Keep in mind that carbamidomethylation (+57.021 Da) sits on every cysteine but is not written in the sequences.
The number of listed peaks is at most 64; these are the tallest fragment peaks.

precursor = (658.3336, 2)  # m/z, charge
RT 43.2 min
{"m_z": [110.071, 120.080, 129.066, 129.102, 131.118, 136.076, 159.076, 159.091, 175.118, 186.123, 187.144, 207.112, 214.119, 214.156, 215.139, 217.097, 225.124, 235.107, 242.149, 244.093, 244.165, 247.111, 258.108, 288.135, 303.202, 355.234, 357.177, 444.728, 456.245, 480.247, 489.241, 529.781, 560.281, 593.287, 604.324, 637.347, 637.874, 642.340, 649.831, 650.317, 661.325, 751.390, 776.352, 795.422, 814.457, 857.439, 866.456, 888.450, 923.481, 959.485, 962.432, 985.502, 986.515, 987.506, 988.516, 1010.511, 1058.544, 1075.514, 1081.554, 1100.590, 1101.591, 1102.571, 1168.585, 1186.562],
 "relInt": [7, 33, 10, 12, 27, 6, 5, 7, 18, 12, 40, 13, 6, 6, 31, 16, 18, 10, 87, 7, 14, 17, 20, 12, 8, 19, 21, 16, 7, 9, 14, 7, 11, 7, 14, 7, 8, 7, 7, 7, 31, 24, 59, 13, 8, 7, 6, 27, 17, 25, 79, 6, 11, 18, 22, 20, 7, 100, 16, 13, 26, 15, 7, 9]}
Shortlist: {"GAEVAHFMNALR": "99%"}
Modifications: none | Elemental formula: C57H90N18O16S | Calculated monoisotopic mass: 1314.6503 Da | Intensity explained: 20% | Cleavages seen: 7 of 11 | Taxon: Homo sapiens | Neutral mass: 1314.653 Da
Explained peaks:
y1	175.118
y5	604.324
y6	751.390
y7	888.450
y7++	444.728
y8	959.485
y8++	480.247
y9	1058.544
y9++	529.781
b2	129.066
b3	258.108
b4	357.177
Imm-H	110.071
Imm-F	120.080

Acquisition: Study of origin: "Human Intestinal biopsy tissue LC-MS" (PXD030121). The origin of the sample is Homo sapiens. Sample details: material: colon biopsy tissue; clinical group: severe ulcerative colitis; treatment: none (no infliximab history). The proteins were cleaved with trypsin. Mass spectrometer Orbitrap Exploris 480, fragmentation HCD.